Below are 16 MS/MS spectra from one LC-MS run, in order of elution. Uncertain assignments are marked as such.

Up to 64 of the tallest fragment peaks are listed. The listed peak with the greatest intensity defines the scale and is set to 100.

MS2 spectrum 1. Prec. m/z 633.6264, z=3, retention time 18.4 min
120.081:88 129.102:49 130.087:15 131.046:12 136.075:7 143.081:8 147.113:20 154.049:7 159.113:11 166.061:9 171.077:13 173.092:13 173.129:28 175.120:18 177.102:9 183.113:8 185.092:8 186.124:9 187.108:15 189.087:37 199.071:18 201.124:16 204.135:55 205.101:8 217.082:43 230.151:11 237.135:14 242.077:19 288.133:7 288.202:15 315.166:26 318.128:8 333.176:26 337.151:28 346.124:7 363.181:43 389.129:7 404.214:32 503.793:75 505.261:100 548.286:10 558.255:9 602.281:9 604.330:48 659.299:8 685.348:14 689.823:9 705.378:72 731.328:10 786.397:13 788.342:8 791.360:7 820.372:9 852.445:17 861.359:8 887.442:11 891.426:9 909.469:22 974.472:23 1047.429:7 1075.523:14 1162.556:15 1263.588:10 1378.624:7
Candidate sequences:
  SEETK[+43.0058]ENEGFTVTAEGK, possible, 40%
  [+43.0058]-SEETKENEGFTVTAEGK, unlikely, 35%
These differ only in where the modification sits.
Peak labels, assuming the first: y5 505.261 | immonium F 120.081 | y7 705.378 | y2 204.135 | y1-H2O 129.102 | y6 604.330 | b2 217.082 | a2 189.087 | y4 404.214 | int. TV-CO 173.129 | y3 333.176 | y3-H2O 315.166 | y9 909.469 | y1 147.113 | b2-H2O 199.071 | y8 852.445 | int. TV 201.124 | y1-NH3 130.087 | y2-NH3 187.108 | int. TA 173.092 | y12-H2O 1263.588 | y2-H2O 186.124 | a3 318.128 | int. TV-H2O 183.113 | b7 861.359 | b9 1047.429 | b3 346.124

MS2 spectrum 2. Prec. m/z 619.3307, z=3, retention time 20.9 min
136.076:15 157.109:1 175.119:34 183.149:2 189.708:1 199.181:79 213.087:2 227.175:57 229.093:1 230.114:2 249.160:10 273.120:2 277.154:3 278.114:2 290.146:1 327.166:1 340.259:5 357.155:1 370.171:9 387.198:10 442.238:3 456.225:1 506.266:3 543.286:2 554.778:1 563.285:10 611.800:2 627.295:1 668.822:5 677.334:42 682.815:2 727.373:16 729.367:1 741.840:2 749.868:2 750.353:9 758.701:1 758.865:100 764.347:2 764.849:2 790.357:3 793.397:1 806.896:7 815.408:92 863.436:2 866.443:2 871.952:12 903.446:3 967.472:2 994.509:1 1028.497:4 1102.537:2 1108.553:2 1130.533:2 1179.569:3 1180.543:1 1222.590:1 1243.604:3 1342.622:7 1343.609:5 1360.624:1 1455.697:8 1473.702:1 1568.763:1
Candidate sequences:
  LLIYSASYRYT[-18.0106]GVPDR, likely, 80%
Peak labels: y13 2+ 758.865 | y14 2+ 815.408 | a2 199.181 | b2 227.175 | y12 2+ 677.334 | y1 175.119 | immonium Y 136.076 | y15 2+ 871.952 | y3 387.198 | int. IY-CO 249.160 | y13-NH3 2+ 750.353 | y3-NH3 370.171 | y14-NH3 2+ 806.896 | y12-NH3 2+ 668.822 | b3 340.259 | int. IY 277.154 | y15-NH3 2+ 863.436 | y5 543.286 | y9 1108.553 | int. PD 213.087 | y13-H2O 2+ 749.868 | y2-NH3 273.120 | y9 2+ 554.778 | y1-H2O 157.109 | y2 290.146

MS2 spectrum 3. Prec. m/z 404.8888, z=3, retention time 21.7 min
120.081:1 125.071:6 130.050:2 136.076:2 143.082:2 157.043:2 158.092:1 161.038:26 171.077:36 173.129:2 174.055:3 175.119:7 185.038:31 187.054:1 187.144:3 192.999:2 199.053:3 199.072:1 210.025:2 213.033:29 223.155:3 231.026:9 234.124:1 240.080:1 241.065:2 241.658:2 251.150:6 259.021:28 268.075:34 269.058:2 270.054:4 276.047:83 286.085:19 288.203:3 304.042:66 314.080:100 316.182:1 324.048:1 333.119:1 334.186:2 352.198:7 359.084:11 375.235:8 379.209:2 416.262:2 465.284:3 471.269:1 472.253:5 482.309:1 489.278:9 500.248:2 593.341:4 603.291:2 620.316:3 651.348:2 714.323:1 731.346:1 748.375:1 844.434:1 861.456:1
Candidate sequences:
  TLHLQMNSLR, probable, 90%
Peak labels: y4 489.278 | y3 375.235 | y1 175.119 | b3 352.198 | y4-NH3 472.253 | b5 593.341 | y5 620.316 | y2 288.203 | a2 187.144 | b4 465.284 | y5-NH3 603.291 | b3-H2O 334.186 | y1-NH3 158.092 | y4-H2O 471.269 | y7 861.456 | y7-NH3 844.434 | y6-NH3 731.346 | y6 748.375

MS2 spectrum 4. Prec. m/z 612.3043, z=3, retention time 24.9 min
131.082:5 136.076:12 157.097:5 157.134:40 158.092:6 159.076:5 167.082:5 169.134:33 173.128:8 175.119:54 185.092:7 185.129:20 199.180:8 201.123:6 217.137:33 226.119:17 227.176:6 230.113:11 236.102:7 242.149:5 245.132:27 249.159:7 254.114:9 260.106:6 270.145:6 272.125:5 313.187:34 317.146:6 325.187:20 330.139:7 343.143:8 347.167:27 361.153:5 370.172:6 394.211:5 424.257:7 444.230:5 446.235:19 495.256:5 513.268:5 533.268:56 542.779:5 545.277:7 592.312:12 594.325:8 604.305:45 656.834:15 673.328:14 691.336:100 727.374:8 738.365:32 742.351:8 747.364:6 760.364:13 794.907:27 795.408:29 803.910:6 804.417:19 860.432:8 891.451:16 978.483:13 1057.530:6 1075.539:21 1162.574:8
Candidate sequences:
  AIQMTQSPSSLSASVGDR, confident, 99%
Peak labels: y7 691.336 | y5 533.268 | y1 175.119 | y6 604.305 | a2 157.134 | b3 313.187 | y3 347.167 | y11 1075.539 | b2 185.129 | y8 804.417 | y4 446.235 | y9 891.451 | b6 673.328 | y10 978.483 | b7 760.364 | int. TQ 230.113 | int. SPS-H2O 254.114 | int. SL-CO 173.128 | int. QMT-H2O 343.143 | b7-H2O 742.351 | y12 1162.574 | y3-NH3 330.139 | b5 545.277 | int. SP 185.092 | int. TQS 317.146 | y11-H2O 1057.530 | int. QM 260.106 | y1-NH3 158.092 | int. SL 201.123 | int. VG 157.097 | int. SPS 272.125 | b4 444.230 | int. QMT 361.153 | int. SP-H2O 167.082 | int. SA-CO 131.082 | int. IQ 242.149 | int. SA 159.076

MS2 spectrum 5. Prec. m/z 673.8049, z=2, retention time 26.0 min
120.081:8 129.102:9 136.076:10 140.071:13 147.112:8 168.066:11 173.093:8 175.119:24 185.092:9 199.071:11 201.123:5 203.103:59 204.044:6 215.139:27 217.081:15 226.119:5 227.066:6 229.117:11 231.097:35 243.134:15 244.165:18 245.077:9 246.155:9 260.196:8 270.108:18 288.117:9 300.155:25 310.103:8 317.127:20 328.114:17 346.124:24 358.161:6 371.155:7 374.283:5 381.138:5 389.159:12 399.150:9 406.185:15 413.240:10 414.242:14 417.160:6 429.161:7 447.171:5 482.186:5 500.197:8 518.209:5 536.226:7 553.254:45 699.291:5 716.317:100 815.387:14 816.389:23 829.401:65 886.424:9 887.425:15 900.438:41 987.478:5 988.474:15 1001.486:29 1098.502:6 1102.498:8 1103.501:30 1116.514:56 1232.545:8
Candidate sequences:
  SE[+14.0157]DTALYFC[+57.0215]AR, probable, 85%
Peak labels: y5 716.317 | y6 829.401 | a2 203.103 | y9 1116.514 | y4 553.254 | y7 900.438 | b2 231.097 | y8 1001.486 | b3 346.124 | y1 175.119 | int. DTA-H2O 270.108 | b3-H2O 328.114 | int. DT 217.081 | y3 406.185 | y3-NH3 389.159 | int. DT-H2O 199.071 | immonium Y 136.076 | int. DTA 288.117 | y2 246.155 | immonium F 120.081 | int. TA 173.093 | b5-H2O 500.197 | y4-NH3 536.226 | b4-H2O 429.161 | y9-H2O 1098.502 | y5-NH3 699.291 | b4 447.171 | b5 518.209

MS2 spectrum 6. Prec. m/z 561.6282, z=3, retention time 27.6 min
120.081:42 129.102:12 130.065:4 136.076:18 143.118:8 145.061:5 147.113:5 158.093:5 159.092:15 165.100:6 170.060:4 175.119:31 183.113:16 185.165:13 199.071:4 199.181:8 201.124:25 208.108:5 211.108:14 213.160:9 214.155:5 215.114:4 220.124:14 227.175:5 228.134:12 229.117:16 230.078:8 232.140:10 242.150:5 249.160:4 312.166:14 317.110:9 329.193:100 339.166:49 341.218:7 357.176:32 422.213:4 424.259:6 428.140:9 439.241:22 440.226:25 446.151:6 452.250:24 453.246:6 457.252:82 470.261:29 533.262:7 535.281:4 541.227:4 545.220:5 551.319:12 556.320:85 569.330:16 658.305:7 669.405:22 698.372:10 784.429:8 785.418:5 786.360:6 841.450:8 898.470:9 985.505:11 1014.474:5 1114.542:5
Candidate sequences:
  EVK[+27.9949]LEESGGGLVQPGR, possible, 55%
  EVKLEES[+27.9949]GGGLVQPGR, unlikely, 30%
These differ only in where the modification sits.
Peak labels, assuming the first: y3 329.193 | y5 556.320 | y4 457.252 | y1 175.119 | y4-NH3 440.226 | a2 201.124 | y6 669.405 | y4-H2O 439.241 | b2 229.117 | y3-NH3 312.166 | b2-H2O 211.108 | int. LV-CO 185.165 | int. VQ 228.134 | y2 232.140 | int. LV 213.160 | int. LVQ 341.218 | y3 2+ 165.100 | b10 1014.474 | y1-NH3 158.093 | int. SG 145.061 | b7 2+ 422.213 | y2-NH3 215.114

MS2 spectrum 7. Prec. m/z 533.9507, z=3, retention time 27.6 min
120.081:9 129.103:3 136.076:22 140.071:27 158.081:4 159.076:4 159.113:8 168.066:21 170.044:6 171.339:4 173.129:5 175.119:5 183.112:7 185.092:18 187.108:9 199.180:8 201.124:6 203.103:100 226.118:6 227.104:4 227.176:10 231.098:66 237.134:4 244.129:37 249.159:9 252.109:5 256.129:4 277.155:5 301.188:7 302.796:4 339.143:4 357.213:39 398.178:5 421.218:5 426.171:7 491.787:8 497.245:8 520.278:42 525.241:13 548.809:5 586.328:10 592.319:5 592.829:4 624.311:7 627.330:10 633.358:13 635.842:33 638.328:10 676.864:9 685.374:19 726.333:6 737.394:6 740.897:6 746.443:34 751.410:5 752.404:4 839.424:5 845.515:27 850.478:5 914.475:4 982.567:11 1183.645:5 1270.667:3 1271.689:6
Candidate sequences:
  TEVSSNHVLIYLD[-18.0106]K, probable, 90%
Peak labels: a2 203.103 | b2 231.098 | y4 520.278 | y3 357.213 | y2 244.129 | y6 746.443 | y11 2+ 635.842 | y7 845.515 | immonium Y 136.076 | y12 2+ 685.374 | y5 633.358 | y8 982.567 | int. LI 227.176 | y11-NH3 2+ 627.330 | int. VS 187.108 | int. IY-CO 249.159 | y12-NH3 2+ 676.864 | int. LI-CO 199.180 | y8 2+ 491.787 | int. VS-CO 159.113 | int. SSNH 426.171 | y2-H2O 226.118 | y13-H2O 2+ 740.897 | int. NH 252.109 | y10 2+ 592.319 | y10 1183.645 | y9 2+ 548.809 | int. IY 277.155 | int. SNH 339.143 | int. HV 237.134 | y2-NH3 227.104 | y11 1270.667 | y1-H2O 129.103

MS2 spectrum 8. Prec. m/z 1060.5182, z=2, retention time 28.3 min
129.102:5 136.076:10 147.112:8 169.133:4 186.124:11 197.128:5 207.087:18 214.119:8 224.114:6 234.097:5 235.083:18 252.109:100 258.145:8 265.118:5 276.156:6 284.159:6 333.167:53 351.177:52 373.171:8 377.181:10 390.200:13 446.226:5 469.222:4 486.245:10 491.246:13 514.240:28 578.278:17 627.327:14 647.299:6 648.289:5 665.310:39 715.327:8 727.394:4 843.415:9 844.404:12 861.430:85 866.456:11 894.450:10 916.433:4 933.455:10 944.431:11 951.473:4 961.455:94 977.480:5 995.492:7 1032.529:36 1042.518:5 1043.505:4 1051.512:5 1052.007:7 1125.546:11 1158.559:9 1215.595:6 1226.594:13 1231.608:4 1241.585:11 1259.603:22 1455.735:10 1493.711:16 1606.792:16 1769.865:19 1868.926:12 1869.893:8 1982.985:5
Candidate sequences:
  HNVYIN[-17.0265]GITYTPVSSTNEK, likely, 70%
Peak labels: b2 252.109 | y8 861.430 | b3-H2O 333.167 | b3 351.177 | y6 665.310 | b4 514.240 | b11 1259.603 | y16 1769.865 | b2-NH3 235.083 | y5 578.278 | y14 1493.711 | y15 1606.792 | b5 627.327 | y3 390.200 | y11 1226.594 | y4 491.246 | y8-NH3 844.404 | y17 1868.926 | b11-H2O 1241.585 | int. NV-CO 186.124 | y10 1125.546 | a8 866.456 | b13 1455.735 | immonium Y 136.076 | int. NVY 377.181 | b8 894.450 | a4 486.245 | b10 1158.559 | y8-H2O 843.415 | int. NV 214.119 | y1 147.112 | y2-H2O 258.145 | y3-NH3 373.171 | b9 995.492 | precursor-NH3 2+ 1052.007 | y2 276.156 | a2 224.114 | int. PVS 284.159 | y6-H2O 647.299 | int. PV 197.128 | y1-H2O 129.102 | y6-NH3 648.289 | y18 1982.985 | b9-H2O 977.480 | b2-H2O 234.097 | precursor-H2O 2+ 1051.512 | int. TY 265.118 | int. PV-CO 169.133 | a11 1231.608

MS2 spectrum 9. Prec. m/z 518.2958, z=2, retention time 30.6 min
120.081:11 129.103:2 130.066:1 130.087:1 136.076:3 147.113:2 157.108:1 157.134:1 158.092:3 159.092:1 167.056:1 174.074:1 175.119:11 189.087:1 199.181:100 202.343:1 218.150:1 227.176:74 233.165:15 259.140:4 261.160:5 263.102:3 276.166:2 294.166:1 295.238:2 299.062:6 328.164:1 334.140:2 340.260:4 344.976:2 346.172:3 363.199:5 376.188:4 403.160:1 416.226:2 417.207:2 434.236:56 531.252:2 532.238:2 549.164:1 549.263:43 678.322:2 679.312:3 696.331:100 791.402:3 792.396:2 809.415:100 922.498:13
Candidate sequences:
  ILLFTS[+27.9949]TGR, possible, 60%
  ILLTFS[+27.9949]TGR, unlikely, 5%
The peaks leave doubt about the order of one residue pair.
Peak labels, assuming the first: y7 809.415 | y6 696.331 | a2 199.181 | b2 227.176 | y5 549.263 | int. LF-CO 233.165 | y8 922.498 | y1 175.119 | immonium F 120.081 | int. LF 261.160 | b3 340.260 | y1-NH3 158.092 | y7-H2O 791.402 | y5-NH3 532.238 | y6-H2O 678.322 | y7-NH3 792.396 | y5-H2O 531.252 | y1-H2O 157.108

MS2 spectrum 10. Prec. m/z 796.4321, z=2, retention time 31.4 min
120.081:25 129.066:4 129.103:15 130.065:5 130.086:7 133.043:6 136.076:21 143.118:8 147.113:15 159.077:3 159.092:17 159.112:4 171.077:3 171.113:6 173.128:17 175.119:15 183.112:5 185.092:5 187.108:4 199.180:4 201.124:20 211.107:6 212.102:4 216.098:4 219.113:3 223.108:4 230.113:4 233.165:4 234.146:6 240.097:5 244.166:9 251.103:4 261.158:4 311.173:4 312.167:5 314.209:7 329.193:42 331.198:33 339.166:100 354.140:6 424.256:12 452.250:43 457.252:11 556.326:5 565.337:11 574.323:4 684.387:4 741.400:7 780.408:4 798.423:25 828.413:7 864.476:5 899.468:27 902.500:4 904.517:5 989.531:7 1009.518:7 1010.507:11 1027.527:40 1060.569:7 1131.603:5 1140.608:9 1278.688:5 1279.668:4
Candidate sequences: no reliable match

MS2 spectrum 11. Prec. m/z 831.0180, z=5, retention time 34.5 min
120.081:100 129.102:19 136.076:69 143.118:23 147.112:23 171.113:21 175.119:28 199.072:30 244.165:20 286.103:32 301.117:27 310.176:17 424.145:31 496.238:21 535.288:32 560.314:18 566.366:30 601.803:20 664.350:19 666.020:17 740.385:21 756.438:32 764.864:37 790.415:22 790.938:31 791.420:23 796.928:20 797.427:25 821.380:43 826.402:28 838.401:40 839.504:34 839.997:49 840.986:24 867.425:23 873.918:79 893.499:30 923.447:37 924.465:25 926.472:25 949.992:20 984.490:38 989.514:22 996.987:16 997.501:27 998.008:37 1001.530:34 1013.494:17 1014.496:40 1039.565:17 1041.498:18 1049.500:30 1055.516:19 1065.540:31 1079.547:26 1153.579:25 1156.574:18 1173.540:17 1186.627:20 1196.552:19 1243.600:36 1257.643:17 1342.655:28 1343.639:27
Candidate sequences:
  R[+0.9840]TLTSVSVFVDHHLAPSFYFVAFYYHGDHPVANSLR, unlikely, 30%
  RTLTSVSVFVDHHLAPSFYFVAFYYHGDHPVANSLR picked at isotope +1, unlikely, 5%
The 1 Da shift has two readings: isotope or deamidation.
Peak labels, assuming the first: immonium F 120.081 | y15 2+ 873.918 | immonium Y 136.076 | y14 2+ 838.401 | y16 2+ 923.447 | y13 2+ 764.864 | y7 756.438 | y10 1065.540 | y8 893.499 | y1 175.119 | b14 2+ 797.427 | b20 2+ 1153.579 | b18-H2O 2+ 989.514 | y11 2+ 601.803 | b18 3+ 666.020 | y17 2+ 996.987

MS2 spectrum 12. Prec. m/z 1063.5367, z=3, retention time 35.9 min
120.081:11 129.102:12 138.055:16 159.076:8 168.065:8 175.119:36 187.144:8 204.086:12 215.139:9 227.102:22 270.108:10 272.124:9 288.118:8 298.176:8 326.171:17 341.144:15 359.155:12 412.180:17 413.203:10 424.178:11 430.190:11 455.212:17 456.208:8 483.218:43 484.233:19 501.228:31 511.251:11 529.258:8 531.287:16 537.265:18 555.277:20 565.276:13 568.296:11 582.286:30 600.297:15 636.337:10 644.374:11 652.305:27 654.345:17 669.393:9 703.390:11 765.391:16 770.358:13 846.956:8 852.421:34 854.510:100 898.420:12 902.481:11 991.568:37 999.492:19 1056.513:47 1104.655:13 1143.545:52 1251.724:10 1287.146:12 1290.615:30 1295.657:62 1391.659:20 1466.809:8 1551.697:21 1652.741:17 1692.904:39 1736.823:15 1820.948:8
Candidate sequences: unidentified

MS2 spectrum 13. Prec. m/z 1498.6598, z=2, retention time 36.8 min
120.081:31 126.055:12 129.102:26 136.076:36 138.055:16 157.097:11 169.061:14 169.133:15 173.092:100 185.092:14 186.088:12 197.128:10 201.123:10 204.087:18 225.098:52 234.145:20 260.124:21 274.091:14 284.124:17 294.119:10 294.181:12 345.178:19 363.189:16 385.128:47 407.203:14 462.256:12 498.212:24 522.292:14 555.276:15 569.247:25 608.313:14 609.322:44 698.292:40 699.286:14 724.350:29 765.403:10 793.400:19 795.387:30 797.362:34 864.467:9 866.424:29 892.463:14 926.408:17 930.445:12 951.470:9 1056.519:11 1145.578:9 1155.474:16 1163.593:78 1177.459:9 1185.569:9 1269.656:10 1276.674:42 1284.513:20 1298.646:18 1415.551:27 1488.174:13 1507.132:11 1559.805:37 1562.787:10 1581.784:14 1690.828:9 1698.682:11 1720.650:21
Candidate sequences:
  SHC[+57.0215]IAEVENDEMPADLPSLAADFVESK plus a sodium ion in place of a proton (+21.982 Da), site not determined, probable, 90%
Peak labels: y11 1163.593 | b2 225.098 | b3 385.128 | y5 609.322 | y12 1276.674 | b6 698.292 | y15 1559.805 | b7 797.362 | immonium F 120.081 | y7 795.387 | y6 724.350 | y8 866.424 | y1-H2O 129.102 | b5 569.247 | b4 498.212 | b15 1720.650 | y2 234.145 | y3-H2O 345.178 | int. PAD 284.124 | b8 926.408 | y3 363.189 | b10 1155.474 | int. PSLAAD 555.276 | int. PS 185.092 | y4 462.256 | int. PS-CO 157.097 | int. SL 201.123 | y11-H2O 1145.578 | y16 1690.828

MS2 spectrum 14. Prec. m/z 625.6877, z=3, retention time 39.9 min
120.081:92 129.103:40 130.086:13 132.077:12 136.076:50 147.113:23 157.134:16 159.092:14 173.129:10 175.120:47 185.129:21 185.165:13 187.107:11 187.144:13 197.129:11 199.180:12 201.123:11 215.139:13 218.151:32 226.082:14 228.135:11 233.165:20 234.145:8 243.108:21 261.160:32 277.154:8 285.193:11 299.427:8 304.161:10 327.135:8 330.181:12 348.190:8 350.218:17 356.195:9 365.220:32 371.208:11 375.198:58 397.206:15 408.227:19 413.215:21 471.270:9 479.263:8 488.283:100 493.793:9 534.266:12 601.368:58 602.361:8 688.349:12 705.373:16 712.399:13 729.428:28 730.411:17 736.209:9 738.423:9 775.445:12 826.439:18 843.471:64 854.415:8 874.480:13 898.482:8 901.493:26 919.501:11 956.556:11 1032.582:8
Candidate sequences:
  K[+43.0058]LWAYLTINQLLAER, unlikely, 20%
  [+43.0058]-KLWAYLTINQLLAER, unlikely, 15%
These differ only in where the modification sits.
Peak labels, assuming the first: y4 488.283 | y7 843.471 | y3 375.198 | y5 601.368 | immonium Y 136.076 | y1 175.120 | y6 2+ 365.220 | y6 729.428 | b7-H2O 901.493 | int. LA 185.129 | int. NQ 243.108 | y7-NH3 826.439 | b5 705.373 | int. LA-CO 157.134 | immonium W 159.092 | int. LT 215.139 | y6-NH3 712.399 | int. LT-CO 187.144 | b5-NH3 688.349 | b2 285.193 | int. LT-H2O 197.129 | y8 956.556 | b7 919.501 | int. LWA 371.208 | int. IN 228.135 | y2 304.161 | b3 471.270 | int. INQ 356.195 | int. YL 277.154 | int. AYL 348.190 | b8 1032.582

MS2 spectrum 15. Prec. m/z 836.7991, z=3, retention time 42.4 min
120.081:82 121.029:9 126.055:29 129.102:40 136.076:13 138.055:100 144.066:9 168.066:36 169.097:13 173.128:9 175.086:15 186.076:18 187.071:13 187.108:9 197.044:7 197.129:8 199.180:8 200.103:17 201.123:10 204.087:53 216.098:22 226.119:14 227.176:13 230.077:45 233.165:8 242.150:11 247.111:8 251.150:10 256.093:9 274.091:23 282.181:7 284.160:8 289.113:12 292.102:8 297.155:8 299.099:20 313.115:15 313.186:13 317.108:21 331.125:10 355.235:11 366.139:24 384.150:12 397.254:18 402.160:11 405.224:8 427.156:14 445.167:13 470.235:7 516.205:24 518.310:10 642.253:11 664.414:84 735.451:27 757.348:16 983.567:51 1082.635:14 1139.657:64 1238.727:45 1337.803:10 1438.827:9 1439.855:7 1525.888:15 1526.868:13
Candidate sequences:
  [+43.0058]-ADSQAQLLLSTVVGVFTAPGLHLK, probable, 90%
Peak labels: y6 664.414 | immonium F 120.081 | y11 1139.657 | y9 983.567 | y12 1238.727 | b2 230.077 | y1-H2O 129.102 | y7 735.451 | b5 516.205 | int. SQ 216.098 | b3 317.108 | b3-H2O 299.099 | y3 397.254 | int. QA 200.103 | b7 757.348 | int. DSQ-H2O 313.115 | int. APG 226.119 | y10 1082.635 | b4-H2O 427.156 | int. AP 169.097 | b4 445.167 | int. LL 227.176 | int. AQL 313.186 | a3 289.113 | int. QLL 355.235 | int. QL 242.150 | int. DSQA 402.160 | y13 1337.803 | int. LS 201.123 | int. LH 251.150 | int. DSQ 331.125 | int. PGLHL 518.310 | int. LS-CO 173.128 | int. LL-CO 199.180 | int. PGLH 405.224

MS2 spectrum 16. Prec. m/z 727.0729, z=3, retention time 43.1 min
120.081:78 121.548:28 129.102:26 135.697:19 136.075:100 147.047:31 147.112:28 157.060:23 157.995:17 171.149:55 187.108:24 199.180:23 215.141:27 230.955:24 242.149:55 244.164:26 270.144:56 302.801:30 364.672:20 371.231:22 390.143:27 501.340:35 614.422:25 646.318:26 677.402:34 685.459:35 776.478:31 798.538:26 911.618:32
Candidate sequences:
  [+27.9949]-QLYNVEATSYALLALLQLK, probable, 90%
Peak labels: immonium Y 136.075 | b2 270.144 | a2 242.149 | y6 685.459 | y4 501.340 | y8 911.618 | y1 147.112 | y7 798.538 | y1-H2O 129.102 | b5 646.318 | y5 614.422 | b1 157.060 | y3-NH3 371.231

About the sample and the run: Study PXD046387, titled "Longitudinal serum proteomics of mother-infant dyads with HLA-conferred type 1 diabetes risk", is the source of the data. Source species: Homo sapiens. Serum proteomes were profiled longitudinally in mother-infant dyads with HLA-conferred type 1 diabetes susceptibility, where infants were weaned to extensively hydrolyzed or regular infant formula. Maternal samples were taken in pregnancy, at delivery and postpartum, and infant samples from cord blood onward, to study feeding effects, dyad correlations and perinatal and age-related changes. Conditions of this sample: material: cord blood serum; clinical group: HLA-conferred type 1 diabetes risk; time: birth. Proteolysis: trypsin. Fragment spectra were generated by HCD and measured on Q Exactive HF.